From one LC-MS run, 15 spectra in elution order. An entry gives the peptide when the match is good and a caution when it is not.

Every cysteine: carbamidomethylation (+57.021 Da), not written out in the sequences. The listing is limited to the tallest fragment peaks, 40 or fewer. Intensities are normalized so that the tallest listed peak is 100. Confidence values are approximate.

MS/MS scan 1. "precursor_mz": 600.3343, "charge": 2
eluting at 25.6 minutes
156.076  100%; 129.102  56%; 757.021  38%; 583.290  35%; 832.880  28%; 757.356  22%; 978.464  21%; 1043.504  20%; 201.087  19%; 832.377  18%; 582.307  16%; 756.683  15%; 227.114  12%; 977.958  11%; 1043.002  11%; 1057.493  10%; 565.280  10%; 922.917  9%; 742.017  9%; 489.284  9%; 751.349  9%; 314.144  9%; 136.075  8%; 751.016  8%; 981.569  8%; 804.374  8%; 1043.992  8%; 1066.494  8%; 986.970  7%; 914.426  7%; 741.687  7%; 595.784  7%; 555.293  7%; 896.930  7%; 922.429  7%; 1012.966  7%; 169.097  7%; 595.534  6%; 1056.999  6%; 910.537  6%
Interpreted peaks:
m/z 910.54: b8
m/z 981.57: b9
m/z 201.09: y2-H2O
Proposed sequence: KVKSPELQAEA
Probability correct: 60%

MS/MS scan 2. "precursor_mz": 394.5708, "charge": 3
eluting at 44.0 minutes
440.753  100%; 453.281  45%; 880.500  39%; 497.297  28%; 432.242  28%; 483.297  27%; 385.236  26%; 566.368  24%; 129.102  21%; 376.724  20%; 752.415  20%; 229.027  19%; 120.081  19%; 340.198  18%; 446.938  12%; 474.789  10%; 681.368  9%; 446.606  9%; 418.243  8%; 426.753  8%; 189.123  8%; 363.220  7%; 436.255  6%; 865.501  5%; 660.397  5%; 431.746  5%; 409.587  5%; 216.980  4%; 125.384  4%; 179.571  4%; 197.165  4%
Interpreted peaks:
m/z 189.12: y2
m/z 376.72: b7++
m/z 880.50: b8
m/z 440.75: b8++
m/z 497.30: b9++
m/z 752.42: y7-NH3
m/z 120.08: b3-H2O++
m/z 431.75: b8-H2O++
m/z 432.24: b8-NH3++
Proposed sequence: KAGRIPEQILG
Probability correct: 90%
Mass error: -1.9 ppm

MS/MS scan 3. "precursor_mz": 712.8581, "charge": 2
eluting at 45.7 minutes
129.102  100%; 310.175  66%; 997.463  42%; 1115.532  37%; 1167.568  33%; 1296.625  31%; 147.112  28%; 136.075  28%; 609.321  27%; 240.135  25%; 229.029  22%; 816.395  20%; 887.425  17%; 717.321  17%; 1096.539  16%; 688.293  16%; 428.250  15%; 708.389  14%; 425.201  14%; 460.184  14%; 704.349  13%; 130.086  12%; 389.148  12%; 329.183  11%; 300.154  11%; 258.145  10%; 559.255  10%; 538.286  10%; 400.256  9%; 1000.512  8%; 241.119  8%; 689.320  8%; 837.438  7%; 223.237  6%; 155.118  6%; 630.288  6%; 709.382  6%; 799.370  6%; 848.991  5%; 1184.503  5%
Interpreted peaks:
m/z 147.11: y1
m/z 310.18: y2
m/z 425.20: y3
m/z 538.29: y4
m/z 609.32: y5
m/z 708.39: y6
m/z 837.44: y7
m/z 997.46: y8
m/z 1096.54: y9
m/z 1167.57: y10
m/z 1296.63: y11
m/z 258.15: b2
m/z 329.18: b3
m/z 428.25: b4
m/z 717.32: b6
m/z 816.40: b7
m/z 887.43: b8
m/z 1000.51: b9
m/z 1115.53: b10
m/z 129.10: y1-H2O
m/z 130.09: y1-NH3
m/z 240.14: b2-H2O
m/z 241.12: b2-NH3
m/z 799.37: b7-NH3
m/z 400.26: a4
m/z 704.35: precursor-NH3++
m/z 300.15: internal-EAV
m/z 389.15: internal-VCE
m/z 460.18: internal-EAVC
m/z 136.08: immonium Y
Proposed sequence: KEAVCEVALDYK
Probability correct: 99%
Mass error: -0.0 ppm

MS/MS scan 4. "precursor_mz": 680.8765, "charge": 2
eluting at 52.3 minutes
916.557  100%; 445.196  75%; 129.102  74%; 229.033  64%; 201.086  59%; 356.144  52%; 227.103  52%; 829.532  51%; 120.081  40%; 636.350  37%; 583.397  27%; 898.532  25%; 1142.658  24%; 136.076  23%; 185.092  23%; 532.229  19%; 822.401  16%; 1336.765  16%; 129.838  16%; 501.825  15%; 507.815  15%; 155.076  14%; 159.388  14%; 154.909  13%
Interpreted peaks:
m/z 445.20: y4
m/z 532.23: y5
m/z 583.40: b6
m/z 829.53: b8
m/z 916.56: b9
m/z 1142.66: b11
m/z 636.35: b12++
m/z 201.09: y2-H2O
m/z 185.09: internal-SP
m/z 227.10: internal-PE
m/z 356.14: internal-PEE
m/z 120.08: immonium F
Proposed sequence: KGGVKIVFSPEEA
Probability correct: 90%
Mass error: -1.0 ppm

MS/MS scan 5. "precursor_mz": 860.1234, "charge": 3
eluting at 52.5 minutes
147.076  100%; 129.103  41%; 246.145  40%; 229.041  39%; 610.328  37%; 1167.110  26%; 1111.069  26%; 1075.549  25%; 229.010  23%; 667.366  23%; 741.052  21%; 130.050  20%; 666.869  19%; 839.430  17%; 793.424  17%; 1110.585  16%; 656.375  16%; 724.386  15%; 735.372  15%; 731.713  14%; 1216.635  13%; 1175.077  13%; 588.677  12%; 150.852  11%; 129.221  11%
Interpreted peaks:
m/z 147.08: y1
m/z 246.15: y2
m/z 656.38: b6
m/z 793.42: b7
m/z 610.33: b11++
m/z 666.87: b12++
m/z 724.39: b13++
m/z 839.43: b15++
m/z 1110.59: b20++
m/z 1167.11: b21++
m/z 1216.64: b22++
m/z 130.05: y1-NH3
m/z 667.37: b12++ 13C
Proposed sequence: KQASIQHIQNAIDTEKSQQALVQ
Probability correct: 90%
Mass error: -1.0 ppm

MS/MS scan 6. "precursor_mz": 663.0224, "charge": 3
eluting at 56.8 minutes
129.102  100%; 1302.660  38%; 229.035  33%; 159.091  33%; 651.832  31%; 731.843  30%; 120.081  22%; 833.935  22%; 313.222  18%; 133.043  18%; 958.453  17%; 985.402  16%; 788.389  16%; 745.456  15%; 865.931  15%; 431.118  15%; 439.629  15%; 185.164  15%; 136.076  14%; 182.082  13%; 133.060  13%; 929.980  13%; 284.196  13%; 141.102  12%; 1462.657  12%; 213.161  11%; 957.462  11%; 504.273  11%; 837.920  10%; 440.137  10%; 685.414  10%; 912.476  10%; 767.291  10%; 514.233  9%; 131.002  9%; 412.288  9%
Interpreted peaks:
m/z 504.27: y4
m/z 745.46: y6
m/z 1302.66: y11
m/z 651.83: y11++
m/z 1462.66: y12
m/z 731.84: y12++
m/z 788.39: y13++
m/z 837.92: y14++
m/z 929.98: y16++
m/z 313.22: b3
m/z 412.29: b4
m/z 685.41: b6
m/z 284.20: internal-AIV
m/z 133.04: immonium C(cam)
Proposed sequence: KAIVICPTDEDLKDRTI
Probability correct: 90%
Mass error: -0.1 ppm

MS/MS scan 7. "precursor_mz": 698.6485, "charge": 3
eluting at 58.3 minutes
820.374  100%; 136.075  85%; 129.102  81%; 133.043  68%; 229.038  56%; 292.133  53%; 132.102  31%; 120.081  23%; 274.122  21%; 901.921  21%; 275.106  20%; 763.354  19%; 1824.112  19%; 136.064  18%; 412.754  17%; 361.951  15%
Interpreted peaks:
m/z 132.10: y1
m/z 292.13: y2
m/z 820.37: b15++
m/z 901.92: b16++
m/z 274.12: y2-H2O
m/z 120.08: immonium F
m/z 133.04: immonium C(cam)
m/z 136.08: immonium Y
Proposed sequence: KTSDVTSTKGNEFEDYCL
Probability correct: 60%

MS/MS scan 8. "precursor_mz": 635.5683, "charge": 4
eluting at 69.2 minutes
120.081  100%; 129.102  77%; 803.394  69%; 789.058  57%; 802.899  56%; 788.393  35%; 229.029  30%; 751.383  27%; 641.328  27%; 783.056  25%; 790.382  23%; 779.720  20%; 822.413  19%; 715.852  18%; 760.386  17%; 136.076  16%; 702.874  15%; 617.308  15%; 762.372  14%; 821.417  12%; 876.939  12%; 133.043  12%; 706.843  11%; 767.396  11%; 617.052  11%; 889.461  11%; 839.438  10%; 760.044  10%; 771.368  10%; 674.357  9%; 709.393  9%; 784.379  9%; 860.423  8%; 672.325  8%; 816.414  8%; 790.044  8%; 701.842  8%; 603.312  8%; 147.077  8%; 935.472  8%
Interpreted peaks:
m/z 603.31: y6
m/z 674.36: y7
m/z 821.42: y8
m/z 802.90: y15++
m/z 641.33: b7
m/z 788.39: b8
m/z 935.47: b9
m/z 760.04: b21+++
m/z 789.06: b22+++
m/z 771.37: b8-NH3
m/z 617.31: internal-PAFFPG
m/z 120.08: immonium F
m/z 133.04: immonium C(cam)
m/z 803.39: y15++ 13C
Proposed sequence: KASEGPAFFPGRCAEIFARGQSVG
Probability correct: 90%
Mass error: +0.1 ppm

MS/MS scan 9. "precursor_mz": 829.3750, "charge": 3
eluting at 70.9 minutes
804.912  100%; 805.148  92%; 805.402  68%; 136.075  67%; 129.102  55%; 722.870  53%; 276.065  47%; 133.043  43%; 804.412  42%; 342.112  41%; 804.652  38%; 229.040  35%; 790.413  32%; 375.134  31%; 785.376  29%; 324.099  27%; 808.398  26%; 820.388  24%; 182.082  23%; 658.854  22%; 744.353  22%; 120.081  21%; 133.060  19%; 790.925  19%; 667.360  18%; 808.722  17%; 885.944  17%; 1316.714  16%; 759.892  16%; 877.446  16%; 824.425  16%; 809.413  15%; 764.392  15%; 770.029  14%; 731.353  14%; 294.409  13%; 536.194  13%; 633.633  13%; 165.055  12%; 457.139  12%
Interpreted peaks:
m/z 182.08: y1
m/z 342.11: y2
m/z 457.14: y3
m/z 1316.71: b12
m/z 658.85: b12++
m/z 722.87: b13++
m/z 804.41: b14++
m/z 885.94: b15++
m/z 324.10: y2-H2O
m/z 877.45: b15-NH3++
m/z 375.13: internal-CVD
m/z 120.08: immonium F
m/z 133.04: immonium C(cam)
m/z 136.08: immonium Y
Proposed sequence: KLAGQRFTAVEDQYYCVDCY
Probability correct: 90%
Mass error: -0.4 ppm

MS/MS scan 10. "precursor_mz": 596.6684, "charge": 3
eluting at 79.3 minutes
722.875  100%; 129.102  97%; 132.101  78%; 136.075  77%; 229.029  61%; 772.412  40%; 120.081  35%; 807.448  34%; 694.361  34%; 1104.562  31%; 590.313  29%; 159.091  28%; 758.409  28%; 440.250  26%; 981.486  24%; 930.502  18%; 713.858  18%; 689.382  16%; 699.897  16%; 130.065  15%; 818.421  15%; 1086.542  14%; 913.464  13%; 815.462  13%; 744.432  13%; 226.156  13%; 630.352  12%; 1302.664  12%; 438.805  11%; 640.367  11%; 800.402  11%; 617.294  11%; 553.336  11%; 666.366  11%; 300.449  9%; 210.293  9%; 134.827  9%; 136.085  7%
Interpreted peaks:
m/z 132.10: y1
m/z 744.43: b8
m/z 930.50: b9
m/z 1104.56: b11
m/z 722.88: b14++
m/z 772.41: b15++
m/z 913.46: b9-NH3
m/z 1086.54: b11-H2O
m/z 713.86: b14-H2O++
m/z 440.25: internal-PKDV
m/z 553.34: internal-PKDVI
m/z 159.09: immonium W
Proposed sequence: KLTGSLSGWSSPKDVIL
Probability correct: 90%
Mass error: +0.3 ppm

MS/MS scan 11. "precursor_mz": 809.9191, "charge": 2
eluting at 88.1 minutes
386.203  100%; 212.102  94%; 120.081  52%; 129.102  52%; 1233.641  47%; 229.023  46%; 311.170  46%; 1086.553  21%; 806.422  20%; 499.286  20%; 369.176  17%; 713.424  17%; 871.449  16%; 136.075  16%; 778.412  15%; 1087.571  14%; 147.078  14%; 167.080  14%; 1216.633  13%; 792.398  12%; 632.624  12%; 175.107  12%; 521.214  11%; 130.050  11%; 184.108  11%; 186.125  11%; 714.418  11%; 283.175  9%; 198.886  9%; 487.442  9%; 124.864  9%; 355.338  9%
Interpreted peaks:
m/z 175.11: y2
m/z 386.20: y4
m/z 499.29: b5
m/z 713.42: b7
m/z 1086.55: b11
m/z 1233.64: b12
m/z 369.18: y4-NH3
m/z 311.17: internal-PNV
m/z 120.08: immonium F
Proposed sequence: KDGVVTIGCVGFPNVG
Probability correct: 90%
Mass error: +3.2 ppm

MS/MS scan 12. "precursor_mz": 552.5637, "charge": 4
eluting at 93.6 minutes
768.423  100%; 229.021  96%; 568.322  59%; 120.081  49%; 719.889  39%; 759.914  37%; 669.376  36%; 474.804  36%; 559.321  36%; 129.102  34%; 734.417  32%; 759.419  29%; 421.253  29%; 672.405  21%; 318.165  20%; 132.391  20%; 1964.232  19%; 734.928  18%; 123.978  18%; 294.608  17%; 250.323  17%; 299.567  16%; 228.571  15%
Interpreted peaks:
m/z 421.25: y3
m/z 568.32: y4
m/z 669.38: y5
m/z 719.89: y12++
m/z 768.42: y13++
m/z 559.32: b5
m/z 672.41: b6
m/z 734.42: b13++
m/z 759.42: y13-H2O++
m/z 759.91: y13-NH3++
m/z 120.08: immonium F
Proposed sequence: KVM(ox)LALPSVRQIDATFVRF
Probability correct: 90%
Mass error: -1.8 ppm

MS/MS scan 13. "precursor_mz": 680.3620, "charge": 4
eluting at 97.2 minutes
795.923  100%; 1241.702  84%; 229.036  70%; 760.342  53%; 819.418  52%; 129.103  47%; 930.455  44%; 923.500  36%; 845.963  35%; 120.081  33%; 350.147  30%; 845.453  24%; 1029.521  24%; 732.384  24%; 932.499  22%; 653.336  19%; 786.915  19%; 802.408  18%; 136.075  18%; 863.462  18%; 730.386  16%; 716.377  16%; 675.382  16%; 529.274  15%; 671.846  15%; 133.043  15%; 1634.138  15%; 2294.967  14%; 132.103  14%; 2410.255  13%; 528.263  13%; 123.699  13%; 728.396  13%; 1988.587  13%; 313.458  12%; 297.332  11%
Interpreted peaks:
m/z 132.10: y1
m/z 732.38: y7
m/z 819.42: y8
m/z 932.50: y9
m/z 1241.70: y12
m/z 795.92: y15++
m/z 845.45: y16++
m/z 923.50: y18++
m/z 529.27: b4
m/z 760.34: b6
m/z 930.46: b8
m/z 1029.52: b9
m/z 786.92: y15-H2O++
m/z 350.15: internal-PDH
m/z 133.04: immonium C(cam)
Proposed sequence: KDWVCALGVVPDHPVLLSGCRGGIL
Probability correct: 90%
Mass error: +1.6 ppm

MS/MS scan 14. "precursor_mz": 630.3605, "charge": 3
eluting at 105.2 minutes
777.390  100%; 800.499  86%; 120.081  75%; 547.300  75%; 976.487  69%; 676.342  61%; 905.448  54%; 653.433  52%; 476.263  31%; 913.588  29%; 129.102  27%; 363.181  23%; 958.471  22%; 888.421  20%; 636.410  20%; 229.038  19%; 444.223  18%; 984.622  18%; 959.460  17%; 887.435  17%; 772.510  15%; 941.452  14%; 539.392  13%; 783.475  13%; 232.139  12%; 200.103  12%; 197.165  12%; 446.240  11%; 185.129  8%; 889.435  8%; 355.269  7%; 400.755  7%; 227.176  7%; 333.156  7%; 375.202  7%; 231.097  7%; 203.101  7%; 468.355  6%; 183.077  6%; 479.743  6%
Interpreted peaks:
m/z 232.14: y2
m/z 363.18: y3
m/z 476.26: y4
m/z 547.30: y5
m/z 676.34: y6
m/z 777.39: y7
m/z 905.45: y8
m/z 976.49: y9
m/z 355.27: b3
m/z 468.36: b4
m/z 539.39: b5
m/z 653.43: b6
m/z 800.50: b7
m/z 400.76: b7++
m/z 913.59: b8
m/z 984.62: b9
m/z 887.44: y8-H2O
m/z 888.42: y8-NH3
m/z 444.22: y8-H2O++
m/z 958.47: y9-H2O
m/z 959.46: y9-NH3
m/z 479.74: y9-H2O++
m/z 636.41: b6-NH3
m/z 783.48: b7-NH3
m/z 772.51: a7
m/z 185.13: internal-LA
m/z 200.10: internal-AQ
m/z 203.10: internal-TE-CO
m/z 227.18: internal-IL
m/z 231.10: internal-TE
m/z 333.16: internal-ANF
m/z 375.20: internal-NFL
m/z 446.24: internal-LANF
m/z 120.08: immonium F
Proposed sequence: KILLANFLAQTEALMRG
Probability correct: 99%
Mass error: -0.4 ppm

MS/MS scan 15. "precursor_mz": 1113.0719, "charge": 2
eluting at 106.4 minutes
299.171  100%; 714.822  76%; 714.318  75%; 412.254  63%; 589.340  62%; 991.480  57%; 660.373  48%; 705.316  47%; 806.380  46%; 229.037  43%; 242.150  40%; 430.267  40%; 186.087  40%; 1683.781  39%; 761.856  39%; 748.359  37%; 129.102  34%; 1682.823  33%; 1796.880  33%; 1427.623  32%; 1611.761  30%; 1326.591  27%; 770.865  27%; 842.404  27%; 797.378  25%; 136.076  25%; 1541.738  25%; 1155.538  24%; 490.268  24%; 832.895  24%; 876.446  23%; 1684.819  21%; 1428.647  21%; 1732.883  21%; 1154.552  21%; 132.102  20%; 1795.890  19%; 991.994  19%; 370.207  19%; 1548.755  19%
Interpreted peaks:
m/z 132.10: y1
m/z 430.27: y4
m/z 490.27: b4
m/z 589.34: b5
m/z 660.37: b6
m/z 876.45: b8
m/z 991.48: b9
m/z 1154.55: b10
m/z 1326.59: b12
m/z 1427.62: b13
m/z 714.32: b13++
m/z 770.87: b14++
m/z 1611.76: b15
m/z 806.38: b15++
m/z 1682.82: b16
m/z 1795.89: b17
m/z 412.25: y4-H2O
m/z 1548.76: y15-NH3
m/z 705.32: b13-H2O++
m/z 761.86: b14-H2O++
m/z 797.38: b15-H2O++
m/z 832.90: b16-H2O++
m/z 186.09: internal-QG
m/z 242.15: internal-IQ
m/z 299.17: internal-IQG
m/z 370.21: internal-AIQG
m/z 136.08: immonium Y
m/z 714.82: b13++ 13C
m/z 1796.88: b17 13C
Proposed sequence: KM(ox)TLVASEDYGDTLAAIQGLL
Probability correct: 99%
Mass error: -0.2 ppm

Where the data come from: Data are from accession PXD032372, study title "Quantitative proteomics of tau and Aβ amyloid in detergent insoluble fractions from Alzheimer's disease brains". Taxon: Homo sapiens. 1% sarkosyl extraction of frontal cortex, 100,000g pellet, trypsin or Lys-N digestion, stable isotope labelled standards, label-free LC-MS/MS on Orbitrap. Experimental condition: material: frontal cortex; clinical group: Alzheimer's disease. Protease: Lys-N. Spectra were acquired by HCD fragmentation; the instrument was Orbitrap Eclipse.